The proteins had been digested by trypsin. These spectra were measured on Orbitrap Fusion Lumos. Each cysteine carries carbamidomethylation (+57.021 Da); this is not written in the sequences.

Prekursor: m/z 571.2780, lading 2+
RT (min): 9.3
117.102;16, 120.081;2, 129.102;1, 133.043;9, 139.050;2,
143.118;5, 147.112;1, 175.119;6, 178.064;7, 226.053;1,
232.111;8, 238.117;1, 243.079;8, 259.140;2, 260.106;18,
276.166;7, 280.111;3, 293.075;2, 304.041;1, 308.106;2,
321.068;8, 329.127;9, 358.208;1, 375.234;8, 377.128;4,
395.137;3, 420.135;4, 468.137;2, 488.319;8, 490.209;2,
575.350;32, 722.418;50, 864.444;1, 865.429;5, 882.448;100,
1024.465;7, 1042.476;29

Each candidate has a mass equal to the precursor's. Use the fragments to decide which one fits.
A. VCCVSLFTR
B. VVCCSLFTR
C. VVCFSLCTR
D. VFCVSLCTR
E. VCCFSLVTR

E, VCCFSLVTR. Matched ions (b and y): 7 for A, 3 for B, 3 for C, 3 for D and 10 for E.

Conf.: 99%
Interpreted peaks:
882.448	y7+
722.418	y6+
575.350	y5+
1042.476	y8+
260.106	b2+
133.043	immonium C(cam)
488.319	y4+
375.234	y3+
232.111	a2+
321.068	internal CC
1024.465	y8-H2O+
276.166	y2+
175.119	y1+
865.429	y7-NH3+
377.128	internal CFS-H2O
420.135	b3+
280.111	internal CF-CO
395.137	internal CFS
308.106	internal CF
259.140	y2-NH3+
468.137	internal CCF
120.081	immonium F
293.075	internal CC-CO
864.444	y7-H2O+
358.208	y3-NH3+